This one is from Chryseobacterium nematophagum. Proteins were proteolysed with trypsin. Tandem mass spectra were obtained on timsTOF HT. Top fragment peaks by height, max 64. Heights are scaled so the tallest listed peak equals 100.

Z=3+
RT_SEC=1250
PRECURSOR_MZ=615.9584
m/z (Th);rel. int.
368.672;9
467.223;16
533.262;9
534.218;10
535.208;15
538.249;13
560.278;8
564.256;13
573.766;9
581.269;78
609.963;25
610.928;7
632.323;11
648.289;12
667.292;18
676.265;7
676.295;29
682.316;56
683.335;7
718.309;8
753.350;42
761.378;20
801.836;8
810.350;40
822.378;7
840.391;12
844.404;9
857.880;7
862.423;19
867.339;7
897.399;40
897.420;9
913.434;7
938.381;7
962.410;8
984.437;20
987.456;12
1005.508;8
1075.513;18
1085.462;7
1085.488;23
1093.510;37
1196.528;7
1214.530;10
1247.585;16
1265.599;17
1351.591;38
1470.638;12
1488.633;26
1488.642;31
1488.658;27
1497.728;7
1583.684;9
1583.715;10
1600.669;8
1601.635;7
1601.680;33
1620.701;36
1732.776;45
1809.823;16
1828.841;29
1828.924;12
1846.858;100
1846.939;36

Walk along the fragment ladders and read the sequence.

A neutral mass of 1844.853 Da follows from the precursor at m/z 615.9584 with charge 3+.

y series from the C-terminal end, starting value H2O + H+ (19.018):
y(n) 467.223: +448.205 = residues not identified by this step
y(n) 581.269: +114.046 = N
y(n) 682.316: +101.047 = T
y(n) 753.350: +71.034 = A
y(n) 840.391: +87.041 = S
y(n) 897.399: +57.008 = G
y(n) 984.437: +87.038 = S
y(n) 1085.488: +101.051 = T
y(n) 1214.530: +129.042 = E
y(n) 1351.591: +137.061 = H
y(n) 1488.642: +137.051 = H
y(n) 1732.776: +244.134 = a gap that could be F + P, or L/I + M
From the final y ion to the whole peptide (MH+): 113.08 = L/I

Reading from the N-terminal end, the b series starts at a proton (1.007):
b(n) 761.378: +760.371 = residues not identified by this step
b(n) 862.423: +101.045 = T
b(n) 1093.510: +231.087 = a gap that could be A + C(+57.02)
b(n) 1265.599: +172.089 = a gap that could be A + T

What the steps support is L[244.134 Da]HHETSGSATN[448.205 Da]; they leave the rest open. L is written for L/I.

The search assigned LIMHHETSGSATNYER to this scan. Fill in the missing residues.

IM weighs 244.125, for the gap of 244.134.
YER weighs 448.207, for the gap of 448.205.
Peptide mass: 1844.848 Da (calculated).

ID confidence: 99%
Annotated peaks: 368.672 = y(6)-NH3 2+, 467.223 = y(3), 535.208 = internal MHHE, 538.249 = b(10)-H2O 2+, 573.766 = b(11)-H2O 2+, 581.269 = y(4), 609.963 = p-H2O 3+, 667.292 = y(12)-H2O 2+, 676.295 = y(12) 2+, 682.316 = y(5), 753.350 = y(6), 761.378 = b(6), 801.836 = y(14)-NH3 2+, 810.350 = y(14) 2+, 822.378 = y(7)-H2O, 840.391 = y(7), 844.404 = b(7)-H2O, 857.880 = y(15)-H2O 2+, 862.423 = b(7), 897.399 = y(8), 984.437 = y(9), 1075.513 = b(10)-H2O, 1085.488 = y(10), 1093.510 = b(10), 1196.528 = y(11)-H2O, 1214.530 = y(11), 1247.585 = b(12)-H2O, 1265.599 = b(12), 1351.591 = y(12), 1470.638 = y(13)-H2O, 1488.642 = y(13), 1601.680 = y(14)-H2O, 1732.776 = y(15)